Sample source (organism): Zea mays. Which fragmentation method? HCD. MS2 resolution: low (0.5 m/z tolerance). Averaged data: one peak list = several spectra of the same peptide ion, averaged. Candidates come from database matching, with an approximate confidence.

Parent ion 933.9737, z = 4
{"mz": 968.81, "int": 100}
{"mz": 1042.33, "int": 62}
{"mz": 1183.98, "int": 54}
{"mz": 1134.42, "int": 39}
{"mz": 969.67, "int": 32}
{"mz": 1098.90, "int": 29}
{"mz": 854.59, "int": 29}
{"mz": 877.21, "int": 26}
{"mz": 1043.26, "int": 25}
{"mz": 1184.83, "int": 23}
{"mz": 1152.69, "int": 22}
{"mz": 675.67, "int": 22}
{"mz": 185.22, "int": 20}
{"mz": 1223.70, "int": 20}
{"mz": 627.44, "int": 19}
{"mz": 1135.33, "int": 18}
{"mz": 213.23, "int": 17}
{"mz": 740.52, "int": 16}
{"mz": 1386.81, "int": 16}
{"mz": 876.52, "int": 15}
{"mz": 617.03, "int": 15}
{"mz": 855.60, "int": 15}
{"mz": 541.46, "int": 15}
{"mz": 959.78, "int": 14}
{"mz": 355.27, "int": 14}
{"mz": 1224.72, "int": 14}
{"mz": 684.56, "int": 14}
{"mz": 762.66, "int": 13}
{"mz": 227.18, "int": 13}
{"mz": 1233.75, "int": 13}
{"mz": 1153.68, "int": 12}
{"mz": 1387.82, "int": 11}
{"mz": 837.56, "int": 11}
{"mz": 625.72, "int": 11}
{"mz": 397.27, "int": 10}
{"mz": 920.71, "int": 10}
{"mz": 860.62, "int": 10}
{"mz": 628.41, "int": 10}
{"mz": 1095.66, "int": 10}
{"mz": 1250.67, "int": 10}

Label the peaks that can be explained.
{"a2": 185.22, "b2": 213.23, "y3": 355.27, "y4": 541.46, "b6": 627.44, "b6 13C": 628.41, "b13(2+)": 684.56, "b7": 740.52, "y13(2+)": 762.66, "b8-17": 837.56, "b8": 854.59, "b8 13C": 855.60, "y15(2+)": 876.52, "y17-18(2+)": 959.78, "y17(2+)": 968.81, "y18(2+)": 1042.33, "y9": 1095.66, "y19(2+)": 1098.90, "y20(2+)": 1134.42, "y10": 1152.69, "y10 13C": 1153.68, "y21(2+)": 1183.98, "y11": 1223.70, "y11 13C": 1224.72, "b12-18": 1250.67, "y12": 1386.81, "y12 13C": 1387.82}

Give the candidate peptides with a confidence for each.
VLEEGVLNPESTVVAIFPSPMHYAGPTEVQWHAK (confidence 99%)

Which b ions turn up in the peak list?
b2, b6, b7, b8 and b13.

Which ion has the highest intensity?
The ion y17(2+) accounts for m/z 968.81: the last 17 residues (PSPMHYAGPTEVQWHAK), charge 2+.

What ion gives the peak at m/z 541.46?
You are looking at y4 at m/z 541.46, which corresponds to the last 4 residues (WHAK), charge 1+.